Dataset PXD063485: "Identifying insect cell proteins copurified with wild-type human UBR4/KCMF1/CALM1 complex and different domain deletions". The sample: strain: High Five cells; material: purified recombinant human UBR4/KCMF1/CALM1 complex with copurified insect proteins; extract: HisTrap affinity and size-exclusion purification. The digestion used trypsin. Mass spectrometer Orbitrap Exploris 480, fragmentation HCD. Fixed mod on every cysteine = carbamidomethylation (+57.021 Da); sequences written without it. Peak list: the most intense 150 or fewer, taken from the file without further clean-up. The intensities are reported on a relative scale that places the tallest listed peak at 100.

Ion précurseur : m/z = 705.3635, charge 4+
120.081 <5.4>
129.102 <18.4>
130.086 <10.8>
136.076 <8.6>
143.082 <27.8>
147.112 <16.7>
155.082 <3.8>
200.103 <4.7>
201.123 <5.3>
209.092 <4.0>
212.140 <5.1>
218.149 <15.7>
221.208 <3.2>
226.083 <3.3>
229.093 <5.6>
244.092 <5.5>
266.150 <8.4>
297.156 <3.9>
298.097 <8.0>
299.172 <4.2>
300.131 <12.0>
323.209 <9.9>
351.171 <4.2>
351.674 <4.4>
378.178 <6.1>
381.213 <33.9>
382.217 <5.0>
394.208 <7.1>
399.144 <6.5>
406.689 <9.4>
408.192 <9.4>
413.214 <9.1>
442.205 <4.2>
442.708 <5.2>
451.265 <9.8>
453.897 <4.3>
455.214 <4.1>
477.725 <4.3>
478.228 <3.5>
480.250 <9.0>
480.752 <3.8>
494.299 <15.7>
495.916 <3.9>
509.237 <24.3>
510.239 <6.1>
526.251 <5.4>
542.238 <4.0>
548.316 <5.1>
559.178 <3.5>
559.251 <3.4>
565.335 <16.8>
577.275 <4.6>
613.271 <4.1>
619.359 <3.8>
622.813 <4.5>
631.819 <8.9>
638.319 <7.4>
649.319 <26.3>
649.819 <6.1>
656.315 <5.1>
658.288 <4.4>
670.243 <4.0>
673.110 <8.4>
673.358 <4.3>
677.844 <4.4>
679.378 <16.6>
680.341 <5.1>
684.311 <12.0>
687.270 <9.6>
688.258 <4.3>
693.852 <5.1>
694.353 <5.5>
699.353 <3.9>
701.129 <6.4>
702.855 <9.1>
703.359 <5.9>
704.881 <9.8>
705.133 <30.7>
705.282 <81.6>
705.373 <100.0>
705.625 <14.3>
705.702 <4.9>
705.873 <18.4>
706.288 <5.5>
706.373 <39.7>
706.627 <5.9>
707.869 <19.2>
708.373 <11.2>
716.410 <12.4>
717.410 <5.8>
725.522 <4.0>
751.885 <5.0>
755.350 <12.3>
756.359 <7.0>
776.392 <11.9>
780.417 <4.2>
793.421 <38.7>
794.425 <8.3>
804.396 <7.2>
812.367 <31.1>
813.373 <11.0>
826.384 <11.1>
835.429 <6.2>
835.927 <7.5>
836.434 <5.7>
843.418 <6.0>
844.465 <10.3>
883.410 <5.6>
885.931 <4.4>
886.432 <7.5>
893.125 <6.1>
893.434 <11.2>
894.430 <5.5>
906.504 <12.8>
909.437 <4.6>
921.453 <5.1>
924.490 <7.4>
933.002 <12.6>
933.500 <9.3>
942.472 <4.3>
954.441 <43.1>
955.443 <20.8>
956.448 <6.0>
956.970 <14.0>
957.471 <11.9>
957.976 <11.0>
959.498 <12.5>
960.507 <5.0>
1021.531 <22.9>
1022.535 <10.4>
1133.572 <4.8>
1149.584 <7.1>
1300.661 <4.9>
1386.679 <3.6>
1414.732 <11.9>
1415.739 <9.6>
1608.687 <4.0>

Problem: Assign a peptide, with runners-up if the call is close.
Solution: {"AAGPYSHAAQPPKQPPAQDLNNAIYAK": "99%"}

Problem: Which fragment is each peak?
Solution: 147.112 (y1) | 218.149 (y2) | 381.213 (y3) | 494.299 (y4) | 565.335 (y5) | 679.378 (y6) | 793.421 (y7) | 906.504 (y8) | 1021.531 (y9) | 1149.584 (y10) | 1414.732 (y13) | 707.869 (y13++) | 933.002 (y17++) | 143.082 (b2) | 200.103 (b3) | 297.156 (b4) | 684.311 (b7) | 755.350 (b8) | 378.178 (b8++) | 826.384 (b9) | 954.441 (b10) | 477.725 (b10++) | 526.251 (b11++) | 702.855 (b14++) | 835.429 (b17++) | 956.970 (b19++) | 638.319 (b19+++) | 129.102 (y1-H2O) | 130.086 (y1-NH3) | 201.123 (y2-NH3) | 776.392 (y7-NH3) | 1300.661 (y12-NH3) | 699.353 (y13-NH3++) | 924.490 (y17-NH3++) | 442.205 (b5-H2O) | 693.852 (b14-H2O++) | 656.315 (a7) | 155.082 (internal-GP) | 229.093 (internal-NN) | 244.092 (internal-QD) | 266.150 (internal-PPA) | 299.172 (internal-NAI) | 300.131 (internal-NNA) | 323.209 (internal-PPK) | 394.208 (internal-AQPP) | 413.214 (internal-LNNA) | 451.265 (internal-QPPK) | 509.237 (internal-PPAQD) | 548.316 (internal-PPKQP) | 619.359 (internal-PKQPPA) | 136.076 (Y immonium) | 382.217 (y3 M+1) | 478.228 (b10++ M+1) | 510.239 (internal-PPAQD M+1) | 694.353 (b14-H2O++ M+1) | 703.359 (b14++ M+1) | 708.373 (y13++ M+1) | 756.359 (b8 M+1) | 794.425 (y7 M+1) | 835.927 (b17++ M+1) | 836.434 (b17++ M+2) | 933.500 (y17++ M+1) | 955.443 (b10 M+1) | 956.448 (b10 M+2) | 957.471 (b19++ M+1) | 957.976 (b19++ M+2) | 1022.535 (y9 M+1) | 1415.739 (y13 M+1)

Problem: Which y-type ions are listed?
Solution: y1, y2, y3, y4, y5, y6, y7, y8, y9, y10, y13 and y17.

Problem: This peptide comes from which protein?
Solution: Protein lingerer-like (LOC113503108, A0A7E5WKS7), residues 832 to 858.

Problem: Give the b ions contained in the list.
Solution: b2, b3, b4, b7, b8, b9, b10, b11, b14, b17 and b19.

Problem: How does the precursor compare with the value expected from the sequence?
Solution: The calculated value is m/z 705.3622, and the resulting error is +1.8 ppm.